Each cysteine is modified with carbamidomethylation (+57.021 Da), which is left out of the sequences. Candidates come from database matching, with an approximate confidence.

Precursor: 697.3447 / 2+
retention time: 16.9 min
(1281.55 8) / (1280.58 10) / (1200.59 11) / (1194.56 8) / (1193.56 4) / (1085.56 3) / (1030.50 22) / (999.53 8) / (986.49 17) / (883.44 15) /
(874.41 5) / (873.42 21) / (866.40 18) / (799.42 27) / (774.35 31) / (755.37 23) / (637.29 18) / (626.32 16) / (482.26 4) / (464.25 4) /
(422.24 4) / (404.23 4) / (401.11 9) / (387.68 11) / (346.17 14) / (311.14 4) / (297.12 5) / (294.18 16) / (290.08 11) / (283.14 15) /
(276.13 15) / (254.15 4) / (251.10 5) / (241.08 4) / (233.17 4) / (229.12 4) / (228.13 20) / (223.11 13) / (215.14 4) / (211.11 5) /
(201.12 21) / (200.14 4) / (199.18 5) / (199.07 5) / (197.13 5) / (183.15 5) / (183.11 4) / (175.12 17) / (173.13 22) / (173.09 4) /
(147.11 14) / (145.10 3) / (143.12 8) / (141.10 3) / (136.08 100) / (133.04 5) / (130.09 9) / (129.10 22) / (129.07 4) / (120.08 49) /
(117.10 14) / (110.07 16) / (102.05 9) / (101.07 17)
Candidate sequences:
1. ISYFQEGFQFK (0.99)
Modifications: none
Theoretical neutral mass: 1392.6714 Da
Explained intensity: 58%
Cleavages seen: 9 of 10
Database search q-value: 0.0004
Species: Dictyostelium discoideum
Precursor neutral mass: 1392.675 Da
Fragment ions: 101.07 [imm(Q)] | 102.05 [imm(E)] | 120.08 [imm(F)] | 129.10 [y1-18] | 130.09 [y1-17] | 136.08 [imm(Y)] | 147.11 [y1] | 173.13 [a2] | 183.11 [b2-18] | 201.12 [b2] | 223.11 [int SY-28] | 251.10 [int SY] | 276.13 [int FQ] | 283.14 [int YF-28] | 294.18 [y2] | 311.14 [int YF] | 346.17 [b3-18] | 404.23 [y3-18] | 422.24 [y3] | 626.32 [y5] | 755.37 [y6] | 866.40 [y7-17] | 883.44 [y7] | 1030.50 [y8] | 1193.56 [y9] | 1280.58 [y10]

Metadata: Organisms in this study: Dictyostelium discoideum and Salmonella enterica subsp. enterica serovar Typhimurium str. 14028S. Conditions of this sample: fraction: gel slice 3. The digesting enzyme was trypsin. Which instrument and fragmentation? Q Exactive and HCD.